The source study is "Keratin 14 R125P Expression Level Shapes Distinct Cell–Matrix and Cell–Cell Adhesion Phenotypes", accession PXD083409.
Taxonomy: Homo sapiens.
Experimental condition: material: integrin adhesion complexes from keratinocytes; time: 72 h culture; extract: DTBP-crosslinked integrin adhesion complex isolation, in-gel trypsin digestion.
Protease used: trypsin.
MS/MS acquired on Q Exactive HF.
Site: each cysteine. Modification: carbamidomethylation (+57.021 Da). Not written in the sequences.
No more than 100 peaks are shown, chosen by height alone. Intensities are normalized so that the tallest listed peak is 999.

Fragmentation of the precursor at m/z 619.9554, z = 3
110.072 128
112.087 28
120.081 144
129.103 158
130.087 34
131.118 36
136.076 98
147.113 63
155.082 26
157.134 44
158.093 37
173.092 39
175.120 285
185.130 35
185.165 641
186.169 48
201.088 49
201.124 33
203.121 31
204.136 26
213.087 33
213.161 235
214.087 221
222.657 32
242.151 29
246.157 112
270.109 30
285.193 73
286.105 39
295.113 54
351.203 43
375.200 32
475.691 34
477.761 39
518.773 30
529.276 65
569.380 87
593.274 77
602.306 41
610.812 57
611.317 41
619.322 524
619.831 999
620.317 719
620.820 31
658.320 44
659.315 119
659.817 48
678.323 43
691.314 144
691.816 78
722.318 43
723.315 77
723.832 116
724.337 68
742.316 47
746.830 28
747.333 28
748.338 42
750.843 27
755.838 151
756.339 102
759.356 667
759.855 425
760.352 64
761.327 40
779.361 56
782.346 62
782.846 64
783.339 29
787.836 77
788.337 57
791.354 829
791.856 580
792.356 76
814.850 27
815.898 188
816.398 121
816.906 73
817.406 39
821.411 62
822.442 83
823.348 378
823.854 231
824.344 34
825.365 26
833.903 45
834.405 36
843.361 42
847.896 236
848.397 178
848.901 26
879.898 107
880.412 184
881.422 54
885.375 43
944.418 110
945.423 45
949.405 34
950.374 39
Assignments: y1+ +R (175.120); y3+ +AE (375.200); y5+ +AM(ox) (593.274); y6+ +E (722.318); y7+ +Y (885.375); y11++ (723.315); y12++ +E (787.836); y13++ +A (823.348); y14++ +L (879.898); b2+ +VL (213.161); y1-NH3+ (158.093); y5-CH4SO+ (529.276); y6-CH4SO+ (658.320); y11-CH4SO++ (691.314); y12-CH4SO++ (755.838); y13-CH4SO++ (791.354); y13-NH3++ (814.850); y14-CH4SO++ (847.896); a2+ (185.165); immonium R-NH3 (112.087); immonium Y (136.076); a2+ isotope (186.169); y11-CH4SO++ isotope (691.816); y12-CH4SO++ isotope (756.339); y12++ isotope (788.337); y13-CH4SO++ isotope (791.856); y13-CH4SO++ 2nd isotope (792.356); y13++ isotope (823.854); y14-CH4SO++ isotope (848.397); y14-CH4SO++ 2nd isotope (848.901)
Leading candidate: VLAEM(ox)REQYEAM(ox)AER, firm, 99%
Chemical formula: C76H124N22O28S2
Calculated monoisotopic mass: 1856.8397 Da
Precursor error: +2.5 ppm
Cleavages seen: 9 of 14
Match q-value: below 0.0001
Measured neutral mass: 1856.844 Da
Order not shown by the fragments: M5-Q8, A11-M12, A13-E14